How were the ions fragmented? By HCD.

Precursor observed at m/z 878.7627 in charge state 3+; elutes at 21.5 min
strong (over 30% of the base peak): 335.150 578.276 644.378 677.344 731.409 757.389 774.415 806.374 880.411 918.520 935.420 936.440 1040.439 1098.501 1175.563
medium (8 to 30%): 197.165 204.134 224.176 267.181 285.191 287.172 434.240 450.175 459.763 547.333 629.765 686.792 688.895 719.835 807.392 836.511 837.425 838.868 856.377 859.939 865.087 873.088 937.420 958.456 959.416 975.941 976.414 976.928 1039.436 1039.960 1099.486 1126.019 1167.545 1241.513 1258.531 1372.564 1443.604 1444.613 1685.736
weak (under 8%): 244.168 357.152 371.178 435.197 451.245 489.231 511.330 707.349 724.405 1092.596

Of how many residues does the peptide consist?
A total of 21 residues.

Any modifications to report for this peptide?
Yes (carbamylation on the N-terminus, carbamidomethylation on C13 and carbamidomethylation on C21).

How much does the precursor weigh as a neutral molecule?
2633.266 Da, from (m/z − 1.00728) × 3.

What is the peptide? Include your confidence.
[Carbamyl]-KLTGIKHELQANC[Carbamidomethyl]YEEVKDRC[Carbamidomethyl]
Estimated confidence: 99%

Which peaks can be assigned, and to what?
267.18 [b2-H2O]; 285.19 [b2]; 335.15 [y2]; 450.18 [y3]; 578.28 [y4]; 629.77 [y9^2]; 677.34 [y5]; 686.79 [y10^2]; 688.90 [b12^2]; 806.37 [y6]; 873.09 [p-NH3^3]; 935.42 [y7]; 975.94 [y15^2]; 1039.96 [y16^2]; 1098.50 [y8]; 1175.56 [y19^2]; 1241.51 [y9-NH3]; 1258.53 [y9]; 1372.56 [y10]; 1443.60 [y11]; 1444.61 [y11 M+1]